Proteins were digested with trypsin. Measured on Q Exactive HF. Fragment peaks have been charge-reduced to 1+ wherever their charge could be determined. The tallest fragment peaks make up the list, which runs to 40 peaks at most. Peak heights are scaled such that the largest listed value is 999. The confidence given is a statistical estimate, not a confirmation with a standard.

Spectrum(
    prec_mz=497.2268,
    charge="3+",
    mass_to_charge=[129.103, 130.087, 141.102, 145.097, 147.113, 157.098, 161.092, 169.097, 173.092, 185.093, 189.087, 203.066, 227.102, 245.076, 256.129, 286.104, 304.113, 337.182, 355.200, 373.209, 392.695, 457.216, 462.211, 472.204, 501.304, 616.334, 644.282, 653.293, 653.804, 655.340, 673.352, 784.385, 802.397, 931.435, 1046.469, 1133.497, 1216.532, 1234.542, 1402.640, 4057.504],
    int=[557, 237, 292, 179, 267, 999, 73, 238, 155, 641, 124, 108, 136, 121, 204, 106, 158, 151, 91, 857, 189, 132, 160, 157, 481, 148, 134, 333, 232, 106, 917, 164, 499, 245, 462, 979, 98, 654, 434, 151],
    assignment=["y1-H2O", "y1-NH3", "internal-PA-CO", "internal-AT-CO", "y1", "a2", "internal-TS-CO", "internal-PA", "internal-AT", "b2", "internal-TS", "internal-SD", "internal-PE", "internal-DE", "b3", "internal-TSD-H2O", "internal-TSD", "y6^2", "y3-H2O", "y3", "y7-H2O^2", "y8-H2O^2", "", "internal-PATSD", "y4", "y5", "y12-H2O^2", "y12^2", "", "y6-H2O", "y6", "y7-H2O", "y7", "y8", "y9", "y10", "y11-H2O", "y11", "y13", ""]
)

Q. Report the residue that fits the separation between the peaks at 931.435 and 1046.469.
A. Here the gap is 115.034, a match for aspartate (D) with its residue mass of 115.027.

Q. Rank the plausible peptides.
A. SPATSDEEGDKPEK
Estimated probability: 99%

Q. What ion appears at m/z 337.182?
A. The peak at m/z 337.182 belongs to y6^2, i.e. the last 6 residues (GDKPEK), charge 2+.

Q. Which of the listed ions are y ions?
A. y1, y3, y4, y5, y6, y7, y8, y9, y10, y11, y12 and y13.